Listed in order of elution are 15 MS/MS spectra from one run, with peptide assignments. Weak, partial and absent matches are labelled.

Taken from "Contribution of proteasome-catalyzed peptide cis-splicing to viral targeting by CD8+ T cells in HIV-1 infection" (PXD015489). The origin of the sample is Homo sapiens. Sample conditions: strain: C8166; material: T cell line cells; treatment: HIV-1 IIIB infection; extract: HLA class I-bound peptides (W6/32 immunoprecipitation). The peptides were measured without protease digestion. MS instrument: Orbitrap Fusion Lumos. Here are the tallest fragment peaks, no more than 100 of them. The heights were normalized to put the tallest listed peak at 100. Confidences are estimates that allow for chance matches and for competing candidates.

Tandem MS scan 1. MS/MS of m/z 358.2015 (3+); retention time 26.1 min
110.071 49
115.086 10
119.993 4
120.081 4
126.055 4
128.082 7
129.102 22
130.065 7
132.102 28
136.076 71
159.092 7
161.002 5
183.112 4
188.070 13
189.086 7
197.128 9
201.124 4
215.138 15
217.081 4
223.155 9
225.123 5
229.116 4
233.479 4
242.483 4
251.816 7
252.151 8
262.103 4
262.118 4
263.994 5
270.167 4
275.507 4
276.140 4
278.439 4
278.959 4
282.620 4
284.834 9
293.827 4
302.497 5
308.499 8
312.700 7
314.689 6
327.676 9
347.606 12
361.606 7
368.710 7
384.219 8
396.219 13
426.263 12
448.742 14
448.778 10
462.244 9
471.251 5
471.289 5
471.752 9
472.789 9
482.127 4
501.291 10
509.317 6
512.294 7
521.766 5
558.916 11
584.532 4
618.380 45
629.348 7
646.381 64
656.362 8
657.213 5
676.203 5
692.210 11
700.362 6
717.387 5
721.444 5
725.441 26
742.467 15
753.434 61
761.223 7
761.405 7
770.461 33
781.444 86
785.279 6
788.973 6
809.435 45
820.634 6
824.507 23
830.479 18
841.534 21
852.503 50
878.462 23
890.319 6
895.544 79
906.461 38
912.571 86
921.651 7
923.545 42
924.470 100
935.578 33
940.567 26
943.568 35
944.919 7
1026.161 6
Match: no peptide assigned

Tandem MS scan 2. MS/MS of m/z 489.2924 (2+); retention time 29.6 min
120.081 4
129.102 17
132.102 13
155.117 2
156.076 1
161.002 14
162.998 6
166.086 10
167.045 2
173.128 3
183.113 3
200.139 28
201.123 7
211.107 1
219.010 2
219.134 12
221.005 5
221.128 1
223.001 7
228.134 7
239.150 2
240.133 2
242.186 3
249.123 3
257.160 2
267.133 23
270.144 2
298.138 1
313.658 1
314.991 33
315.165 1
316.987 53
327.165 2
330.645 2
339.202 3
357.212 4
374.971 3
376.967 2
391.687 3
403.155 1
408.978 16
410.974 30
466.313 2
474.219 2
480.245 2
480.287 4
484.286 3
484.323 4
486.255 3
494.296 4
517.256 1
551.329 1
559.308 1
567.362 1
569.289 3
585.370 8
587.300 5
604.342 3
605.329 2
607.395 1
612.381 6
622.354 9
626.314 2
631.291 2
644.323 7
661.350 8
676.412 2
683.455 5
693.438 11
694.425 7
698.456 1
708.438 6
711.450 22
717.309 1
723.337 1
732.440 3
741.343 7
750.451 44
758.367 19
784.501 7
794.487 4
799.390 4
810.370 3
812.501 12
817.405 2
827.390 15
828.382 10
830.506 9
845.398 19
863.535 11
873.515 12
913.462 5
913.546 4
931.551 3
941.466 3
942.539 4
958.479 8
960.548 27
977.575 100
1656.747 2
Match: NLKQKVTF (0.98)
From protein: HEAT repeat-containing protein 1 (HEATR1, Q9H583)
Species: Homo sapiens
Peak assignments: 120.081: immonium F; 166.086: y1; 200.139: a2; 211.107: b2-NH3; 228.134: b2; 249.123: y2-H2O; 267.133: y2; 339.202: b3-NH3; 480.287: precursor-H2O(2+); 484.286: b4; 484.323: int. KQKV; 494.296: y4; 604.342: y5-H2O; 605.329: y5-NH3; 612.381: b5; 622.354: y5; 683.455: a6; 693.438: b6-H2O; 694.425: b6-NH3; 711.450: b6; 732.440: y6-H2O; 750.451: y6; 784.501: a7; 794.487: b7-H2O; 812.501: b7; 863.535: y7; 977.575: precursor

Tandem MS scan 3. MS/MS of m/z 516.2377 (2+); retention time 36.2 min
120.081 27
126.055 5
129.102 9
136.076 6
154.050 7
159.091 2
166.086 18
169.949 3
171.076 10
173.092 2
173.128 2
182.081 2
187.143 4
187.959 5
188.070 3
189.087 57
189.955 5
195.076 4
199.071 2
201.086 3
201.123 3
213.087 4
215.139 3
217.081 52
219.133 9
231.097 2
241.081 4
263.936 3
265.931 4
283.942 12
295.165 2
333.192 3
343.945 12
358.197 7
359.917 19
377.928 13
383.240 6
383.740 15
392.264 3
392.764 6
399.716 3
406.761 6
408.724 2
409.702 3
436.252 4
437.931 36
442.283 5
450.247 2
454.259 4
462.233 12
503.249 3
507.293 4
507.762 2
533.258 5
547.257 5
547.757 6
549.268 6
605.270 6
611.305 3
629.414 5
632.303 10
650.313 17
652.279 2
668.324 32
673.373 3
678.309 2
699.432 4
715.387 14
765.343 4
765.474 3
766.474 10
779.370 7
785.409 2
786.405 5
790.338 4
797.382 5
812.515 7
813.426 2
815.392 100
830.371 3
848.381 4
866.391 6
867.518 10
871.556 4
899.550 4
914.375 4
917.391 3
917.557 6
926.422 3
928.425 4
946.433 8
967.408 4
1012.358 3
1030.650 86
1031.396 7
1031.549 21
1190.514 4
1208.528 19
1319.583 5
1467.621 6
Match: SEFGKESTF (0.98)
From protein: Protein PRR14L (PRR14L, Q5THK1)
Species: Homo sapiens
Peak assignments: 120.081: immonium F; 166.086: y1; 189.087: a2; 199.071: b2-H2O; 217.081: b2; 333.192: int. FGK; 462.233: int. EFGK; 549.268: b5; 611.305: y5; 650.313: y6-H2O; 668.324: y6; 678.309: b6; 765.343: b7; 797.382: y7-H2O; 815.392: y7; 848.381: b8-H2O; 866.391: b8; 926.422: y8-H2O

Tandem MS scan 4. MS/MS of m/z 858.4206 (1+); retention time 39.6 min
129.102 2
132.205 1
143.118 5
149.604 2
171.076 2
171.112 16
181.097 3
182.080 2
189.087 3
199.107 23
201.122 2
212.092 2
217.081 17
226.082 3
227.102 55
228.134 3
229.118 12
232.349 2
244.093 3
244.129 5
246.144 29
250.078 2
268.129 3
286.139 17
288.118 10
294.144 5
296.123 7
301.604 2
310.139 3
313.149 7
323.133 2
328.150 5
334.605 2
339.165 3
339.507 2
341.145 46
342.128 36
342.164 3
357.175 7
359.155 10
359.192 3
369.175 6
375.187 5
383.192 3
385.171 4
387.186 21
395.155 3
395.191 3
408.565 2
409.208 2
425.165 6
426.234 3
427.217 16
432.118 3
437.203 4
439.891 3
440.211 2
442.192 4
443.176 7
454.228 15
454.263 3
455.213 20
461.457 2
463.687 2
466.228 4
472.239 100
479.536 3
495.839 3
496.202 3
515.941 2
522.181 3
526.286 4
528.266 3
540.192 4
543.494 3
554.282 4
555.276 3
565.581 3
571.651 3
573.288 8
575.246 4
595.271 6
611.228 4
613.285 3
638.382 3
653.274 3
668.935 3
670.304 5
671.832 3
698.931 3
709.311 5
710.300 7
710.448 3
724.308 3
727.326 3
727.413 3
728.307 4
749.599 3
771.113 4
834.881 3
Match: VADTPENL (0.90)
From protein: LIM and SH3 domain protein 1 (LASP1, Q14847)
Species: Homo sapiens
Peak assignments: 143.118: a2; 171.112: b2; 228.134: y2-H2O; 246.144: y2; 286.139: b3; 288.118: int. ADT; 310.139: int. TPE-H2O; 323.133: int. PEN-H2O; 328.150: int. TPE; 341.145: int. PEN; 357.175: y3-H2O; 359.192: a4; 369.175: b4-H2O; 375.187: y3; 385.171: int. ADTP; 387.186: b4; 442.192: int. TPEN; 443.176: int. DTPE; 454.228: y4-H2O; 455.213: y4-NH3; 466.228: b5-H2O; 472.239: y4; 555.276: y5-H2O; 573.288: y5; 595.271: b6-H2O; 613.285: b6; 670.304: y6-H2O; 709.311: b7-H2O; 710.300: b7-NH3; 727.326: b7

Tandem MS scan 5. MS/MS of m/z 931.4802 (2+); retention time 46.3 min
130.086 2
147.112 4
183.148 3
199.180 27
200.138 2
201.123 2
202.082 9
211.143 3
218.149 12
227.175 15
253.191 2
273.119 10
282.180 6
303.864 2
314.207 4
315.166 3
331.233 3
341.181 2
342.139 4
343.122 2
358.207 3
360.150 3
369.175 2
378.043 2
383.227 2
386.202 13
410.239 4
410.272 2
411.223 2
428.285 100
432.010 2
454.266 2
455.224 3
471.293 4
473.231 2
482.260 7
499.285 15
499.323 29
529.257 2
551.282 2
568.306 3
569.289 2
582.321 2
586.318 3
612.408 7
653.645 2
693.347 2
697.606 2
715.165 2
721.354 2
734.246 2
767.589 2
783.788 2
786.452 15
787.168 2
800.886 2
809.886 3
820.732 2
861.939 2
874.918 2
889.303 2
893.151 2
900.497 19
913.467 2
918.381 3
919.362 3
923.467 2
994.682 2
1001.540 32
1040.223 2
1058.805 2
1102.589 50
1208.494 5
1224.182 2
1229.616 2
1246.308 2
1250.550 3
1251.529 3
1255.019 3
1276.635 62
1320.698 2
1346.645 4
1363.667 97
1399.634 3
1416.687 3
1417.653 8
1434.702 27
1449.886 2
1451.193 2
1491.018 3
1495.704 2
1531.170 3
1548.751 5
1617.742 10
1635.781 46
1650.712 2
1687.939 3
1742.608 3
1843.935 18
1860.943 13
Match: unidentified

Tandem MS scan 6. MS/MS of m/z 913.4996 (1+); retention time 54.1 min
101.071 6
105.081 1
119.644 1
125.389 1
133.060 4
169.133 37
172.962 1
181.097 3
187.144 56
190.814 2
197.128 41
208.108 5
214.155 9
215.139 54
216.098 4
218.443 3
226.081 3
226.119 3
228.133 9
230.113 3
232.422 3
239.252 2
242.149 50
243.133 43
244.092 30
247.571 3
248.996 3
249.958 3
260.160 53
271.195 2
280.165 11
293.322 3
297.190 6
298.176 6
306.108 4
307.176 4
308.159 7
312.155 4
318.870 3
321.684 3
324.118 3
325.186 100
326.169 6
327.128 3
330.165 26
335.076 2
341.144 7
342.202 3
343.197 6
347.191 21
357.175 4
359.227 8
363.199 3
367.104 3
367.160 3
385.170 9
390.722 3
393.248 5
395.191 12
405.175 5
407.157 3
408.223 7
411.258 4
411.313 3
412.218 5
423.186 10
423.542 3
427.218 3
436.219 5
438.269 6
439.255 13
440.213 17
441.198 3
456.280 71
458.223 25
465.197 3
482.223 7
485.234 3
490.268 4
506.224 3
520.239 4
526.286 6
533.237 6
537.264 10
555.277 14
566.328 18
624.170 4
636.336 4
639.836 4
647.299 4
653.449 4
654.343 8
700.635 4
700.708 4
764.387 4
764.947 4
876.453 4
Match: TIDQPVQI (0.95)
From protein: GA-binding protein alpha chain (GABPA, Q06546)
Species: Homo sapiens
Peak assignments: 101.071: immonium Q; 187.144: a2; 215.139: b2; 242.149: y2-H2O; 260.160: y2; 325.186: int. QPV; 330.165: b3; 341.144: int. DQP; 357.175: int. IDQ; 359.227: y3; 438.269: y4-H2O; 439.255: y4-NH3; 440.213: b4-H2O; 441.198: b4-NH3; 456.280: y4; 458.223: b4; 537.264: b5-H2O; 555.277: b5; 636.336: b6-H2O; 654.343: b6; 764.387: b7-H2O

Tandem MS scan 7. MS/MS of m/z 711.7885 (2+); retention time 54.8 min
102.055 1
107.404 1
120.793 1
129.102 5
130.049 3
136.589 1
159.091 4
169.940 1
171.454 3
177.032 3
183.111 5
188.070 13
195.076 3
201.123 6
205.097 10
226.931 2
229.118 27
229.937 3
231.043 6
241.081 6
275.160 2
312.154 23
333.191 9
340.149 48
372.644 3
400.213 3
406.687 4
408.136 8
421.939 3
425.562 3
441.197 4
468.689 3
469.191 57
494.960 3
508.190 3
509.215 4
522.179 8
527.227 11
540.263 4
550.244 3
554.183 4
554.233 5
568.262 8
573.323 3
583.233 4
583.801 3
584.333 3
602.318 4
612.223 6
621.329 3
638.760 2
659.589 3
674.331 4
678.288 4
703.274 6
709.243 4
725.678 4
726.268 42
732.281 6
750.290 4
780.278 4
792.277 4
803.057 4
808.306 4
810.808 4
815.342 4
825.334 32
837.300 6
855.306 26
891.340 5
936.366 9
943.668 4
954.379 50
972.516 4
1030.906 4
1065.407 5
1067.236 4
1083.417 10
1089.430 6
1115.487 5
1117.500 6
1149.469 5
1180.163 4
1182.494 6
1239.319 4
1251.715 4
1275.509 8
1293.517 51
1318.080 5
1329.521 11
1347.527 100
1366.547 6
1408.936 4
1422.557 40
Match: no reliable match

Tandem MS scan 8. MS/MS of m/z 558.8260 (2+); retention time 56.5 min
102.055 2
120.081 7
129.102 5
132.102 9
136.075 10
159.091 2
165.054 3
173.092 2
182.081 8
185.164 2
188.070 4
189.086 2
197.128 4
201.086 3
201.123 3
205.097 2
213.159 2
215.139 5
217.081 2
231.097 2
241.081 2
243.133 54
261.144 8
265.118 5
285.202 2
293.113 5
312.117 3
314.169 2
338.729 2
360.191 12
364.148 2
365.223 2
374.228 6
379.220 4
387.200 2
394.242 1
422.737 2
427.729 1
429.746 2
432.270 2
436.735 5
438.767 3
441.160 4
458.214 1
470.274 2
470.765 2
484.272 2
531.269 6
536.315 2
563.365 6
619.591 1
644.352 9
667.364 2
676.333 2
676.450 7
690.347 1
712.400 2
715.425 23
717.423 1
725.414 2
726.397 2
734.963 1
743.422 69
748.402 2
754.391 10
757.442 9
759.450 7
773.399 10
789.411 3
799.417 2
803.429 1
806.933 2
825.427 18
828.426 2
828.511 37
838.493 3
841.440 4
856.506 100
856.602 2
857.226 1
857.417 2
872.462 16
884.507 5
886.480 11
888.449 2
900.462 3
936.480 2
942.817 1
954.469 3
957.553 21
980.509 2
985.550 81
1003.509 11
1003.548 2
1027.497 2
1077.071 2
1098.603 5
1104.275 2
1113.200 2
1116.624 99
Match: KRMDLVLEL (0.95)
From protein: Inositol 1,4,5-trisphosphate-gated calcium channel ITPR1 (ITPR1, Q14643)
Species: Homo sapiens
Peak assignments: 102.055: immonium E; 132.102: y1; 185.164: int. LV-CO; 213.159: int. LV; 243.133: y2-H2O; 261.144: y2; 285.202: b2; 314.169: b5-NH3(2+); 374.228: y3; 484.272: b8-H2O(2+); 531.269: b4; 644.352: b5; 715.425: a6; 725.414: b6-H2O; 726.397: b6-NH3; 743.422: b6; 828.511: a7; 838.493: b7-H2O; 856.506: b7; 957.553: a8; 985.550: b8

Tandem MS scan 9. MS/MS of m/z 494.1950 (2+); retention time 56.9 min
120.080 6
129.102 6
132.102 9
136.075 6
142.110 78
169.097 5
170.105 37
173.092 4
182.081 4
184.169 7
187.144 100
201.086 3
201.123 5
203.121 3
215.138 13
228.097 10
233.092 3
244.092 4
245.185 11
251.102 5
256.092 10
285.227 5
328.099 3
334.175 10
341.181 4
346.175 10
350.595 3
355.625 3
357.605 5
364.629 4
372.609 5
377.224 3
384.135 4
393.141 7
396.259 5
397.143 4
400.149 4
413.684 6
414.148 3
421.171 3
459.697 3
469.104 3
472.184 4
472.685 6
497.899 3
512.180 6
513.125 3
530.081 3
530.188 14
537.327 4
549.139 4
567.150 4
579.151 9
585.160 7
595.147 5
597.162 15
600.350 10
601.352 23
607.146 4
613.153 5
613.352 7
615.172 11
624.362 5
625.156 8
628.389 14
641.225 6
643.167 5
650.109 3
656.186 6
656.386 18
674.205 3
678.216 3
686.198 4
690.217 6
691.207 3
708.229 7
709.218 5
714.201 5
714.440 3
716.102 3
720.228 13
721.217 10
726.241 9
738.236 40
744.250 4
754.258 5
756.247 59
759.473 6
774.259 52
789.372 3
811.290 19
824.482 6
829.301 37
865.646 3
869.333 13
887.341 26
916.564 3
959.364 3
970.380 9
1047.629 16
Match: unidentified

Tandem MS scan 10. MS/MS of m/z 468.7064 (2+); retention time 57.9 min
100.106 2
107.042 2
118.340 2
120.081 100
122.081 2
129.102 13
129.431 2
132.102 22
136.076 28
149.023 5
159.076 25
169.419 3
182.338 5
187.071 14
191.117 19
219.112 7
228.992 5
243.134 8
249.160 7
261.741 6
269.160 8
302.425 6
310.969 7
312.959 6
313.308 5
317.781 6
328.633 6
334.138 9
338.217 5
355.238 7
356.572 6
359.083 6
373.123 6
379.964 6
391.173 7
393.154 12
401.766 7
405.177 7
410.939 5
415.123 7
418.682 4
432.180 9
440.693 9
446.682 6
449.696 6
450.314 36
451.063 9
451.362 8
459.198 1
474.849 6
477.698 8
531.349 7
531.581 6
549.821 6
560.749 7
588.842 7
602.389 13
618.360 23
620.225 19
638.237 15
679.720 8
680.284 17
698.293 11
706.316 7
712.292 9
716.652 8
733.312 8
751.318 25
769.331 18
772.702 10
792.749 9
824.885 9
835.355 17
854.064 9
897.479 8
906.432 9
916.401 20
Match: not identified

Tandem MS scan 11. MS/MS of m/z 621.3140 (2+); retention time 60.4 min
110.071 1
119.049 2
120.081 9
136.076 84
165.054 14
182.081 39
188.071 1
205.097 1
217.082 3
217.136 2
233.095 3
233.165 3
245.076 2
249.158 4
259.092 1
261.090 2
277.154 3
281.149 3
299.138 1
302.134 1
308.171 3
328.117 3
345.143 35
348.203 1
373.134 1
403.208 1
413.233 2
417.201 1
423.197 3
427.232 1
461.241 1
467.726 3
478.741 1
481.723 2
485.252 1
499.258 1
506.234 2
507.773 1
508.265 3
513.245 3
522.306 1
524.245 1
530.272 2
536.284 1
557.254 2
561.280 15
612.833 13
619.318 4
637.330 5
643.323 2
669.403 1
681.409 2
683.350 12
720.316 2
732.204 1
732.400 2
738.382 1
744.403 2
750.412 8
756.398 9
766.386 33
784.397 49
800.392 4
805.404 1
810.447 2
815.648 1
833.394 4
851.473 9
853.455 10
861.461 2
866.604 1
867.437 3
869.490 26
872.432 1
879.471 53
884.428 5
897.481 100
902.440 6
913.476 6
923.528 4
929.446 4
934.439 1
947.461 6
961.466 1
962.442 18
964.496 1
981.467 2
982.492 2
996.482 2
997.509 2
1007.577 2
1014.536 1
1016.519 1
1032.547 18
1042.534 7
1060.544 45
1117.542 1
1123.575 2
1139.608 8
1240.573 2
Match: unidentified

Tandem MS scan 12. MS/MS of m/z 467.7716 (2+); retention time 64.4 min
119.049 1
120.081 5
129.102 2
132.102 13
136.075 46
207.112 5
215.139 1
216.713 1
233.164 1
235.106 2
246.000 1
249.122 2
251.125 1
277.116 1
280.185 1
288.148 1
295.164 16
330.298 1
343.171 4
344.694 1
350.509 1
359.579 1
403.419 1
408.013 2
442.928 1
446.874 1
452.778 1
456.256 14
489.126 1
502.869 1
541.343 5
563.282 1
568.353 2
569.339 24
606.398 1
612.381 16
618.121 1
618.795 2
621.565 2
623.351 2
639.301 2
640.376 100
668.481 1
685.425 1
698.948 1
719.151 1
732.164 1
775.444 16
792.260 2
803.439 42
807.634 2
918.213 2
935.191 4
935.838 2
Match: RADLIAYL (0.75); alternatively AREVIAYI (0.10)
More than one peptide fits the precursor and some of the fragments.
Peak assignments, assuming the first: 132.102: y1; 136.075: immonium Y; 207.112: int. AY-CO; 235.106: int. AY; 295.164: y2; 343.171: b3; 456.256: b4; 541.343: a5; 569.339: b5; 612.381: a6; 623.351: b6-NH3; 640.376: b6; 775.444: a7; 803.439: b7

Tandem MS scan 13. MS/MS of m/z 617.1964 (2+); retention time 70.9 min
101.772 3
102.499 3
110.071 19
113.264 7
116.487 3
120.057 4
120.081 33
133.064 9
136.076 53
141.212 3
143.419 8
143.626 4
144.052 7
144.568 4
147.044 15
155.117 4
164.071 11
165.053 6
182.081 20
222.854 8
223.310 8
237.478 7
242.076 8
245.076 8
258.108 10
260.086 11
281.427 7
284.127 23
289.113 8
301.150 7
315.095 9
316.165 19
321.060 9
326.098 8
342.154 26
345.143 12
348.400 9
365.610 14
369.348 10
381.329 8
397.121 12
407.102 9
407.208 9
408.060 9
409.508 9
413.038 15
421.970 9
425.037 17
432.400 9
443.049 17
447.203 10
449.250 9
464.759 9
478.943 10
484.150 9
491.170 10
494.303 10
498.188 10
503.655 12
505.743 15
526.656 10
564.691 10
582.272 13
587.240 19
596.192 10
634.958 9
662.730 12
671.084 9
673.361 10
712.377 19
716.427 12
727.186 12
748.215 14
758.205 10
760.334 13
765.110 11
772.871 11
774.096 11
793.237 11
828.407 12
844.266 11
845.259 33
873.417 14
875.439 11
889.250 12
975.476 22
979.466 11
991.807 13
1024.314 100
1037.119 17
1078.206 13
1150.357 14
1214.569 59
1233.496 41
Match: no confident match

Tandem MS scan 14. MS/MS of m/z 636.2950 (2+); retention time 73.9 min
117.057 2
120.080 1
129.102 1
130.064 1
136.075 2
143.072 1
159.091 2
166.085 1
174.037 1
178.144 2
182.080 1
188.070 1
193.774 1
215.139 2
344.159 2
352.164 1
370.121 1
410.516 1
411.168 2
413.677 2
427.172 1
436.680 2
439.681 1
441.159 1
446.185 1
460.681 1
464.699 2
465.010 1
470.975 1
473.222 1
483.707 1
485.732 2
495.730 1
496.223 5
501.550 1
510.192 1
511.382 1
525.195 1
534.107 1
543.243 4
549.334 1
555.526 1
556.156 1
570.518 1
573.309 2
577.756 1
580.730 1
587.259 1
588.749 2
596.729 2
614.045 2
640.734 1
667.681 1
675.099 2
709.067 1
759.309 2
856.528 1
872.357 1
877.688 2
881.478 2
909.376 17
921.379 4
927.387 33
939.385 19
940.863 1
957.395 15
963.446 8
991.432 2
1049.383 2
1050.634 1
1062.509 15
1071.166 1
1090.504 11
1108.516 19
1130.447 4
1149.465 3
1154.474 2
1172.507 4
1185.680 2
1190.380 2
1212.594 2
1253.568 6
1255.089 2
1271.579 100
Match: no confident match

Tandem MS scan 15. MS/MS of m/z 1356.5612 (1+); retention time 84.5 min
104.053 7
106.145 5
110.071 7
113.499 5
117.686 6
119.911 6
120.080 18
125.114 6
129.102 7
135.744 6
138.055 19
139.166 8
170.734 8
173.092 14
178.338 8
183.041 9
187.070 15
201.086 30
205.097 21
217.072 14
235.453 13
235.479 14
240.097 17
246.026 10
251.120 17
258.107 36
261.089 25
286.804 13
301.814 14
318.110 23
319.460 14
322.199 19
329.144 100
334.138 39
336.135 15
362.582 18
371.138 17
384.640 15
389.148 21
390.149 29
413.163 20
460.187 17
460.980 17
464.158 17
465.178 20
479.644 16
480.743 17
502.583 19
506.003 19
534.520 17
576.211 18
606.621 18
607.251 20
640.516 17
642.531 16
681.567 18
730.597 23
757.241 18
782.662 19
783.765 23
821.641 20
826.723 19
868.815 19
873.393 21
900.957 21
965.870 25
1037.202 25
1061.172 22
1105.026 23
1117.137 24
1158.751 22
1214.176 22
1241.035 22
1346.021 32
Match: AEQMFGEMEVW (0.90)
From protein: Pre-mRNA-processing factor 40 homolog A (PRPF40A, O75400)
Species: Homo sapiens
Peak assignments: 104.053: immonium M; 120.080: immonium F; 173.092: a2; 201.086: b2; 205.097: y1; 329.144: b3; 460.187: b4; 607.251: b5